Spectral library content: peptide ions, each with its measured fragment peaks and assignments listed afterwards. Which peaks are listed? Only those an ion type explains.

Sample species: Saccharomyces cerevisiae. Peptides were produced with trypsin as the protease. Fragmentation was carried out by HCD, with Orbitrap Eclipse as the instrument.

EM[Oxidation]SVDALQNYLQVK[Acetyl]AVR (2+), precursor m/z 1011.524
175.119 (24) y1
242.150 (6) LQ internal
259.075 (25) b2-H2O
274.188 (6) y2
277.086 (17) b2
302.136 (7) SVD internal
334.143 (6) M[Oxidation]SV internal
341.220 (6) LQV internal
345.225 (27) y3
346.108 (38) b3-H2O
364.118 (13) b3
373.172 (7) SVDA internal
445.175 (20) b4-H2O
463.186 (5) b4
515.331 (34) y4
560.203 (28) b5-H2O
614.399 (23) y5
631.240 (16) b6-H2O
742.458 (34) y6
855.541 (28) y7
1018.604 (33) y8
1132.646 (65) y9
1243.681 (20) y10-NH3
1260.708 (100) y10
1356.757 (12) y11-NH3
1373.792 (45) y11
1444.828 (31) y12
1559.856 (62) y13
1658.930 (9) y14
1659.936 (11) y14 iso1
1745.966 (18) y15
Conf.: very high, 99%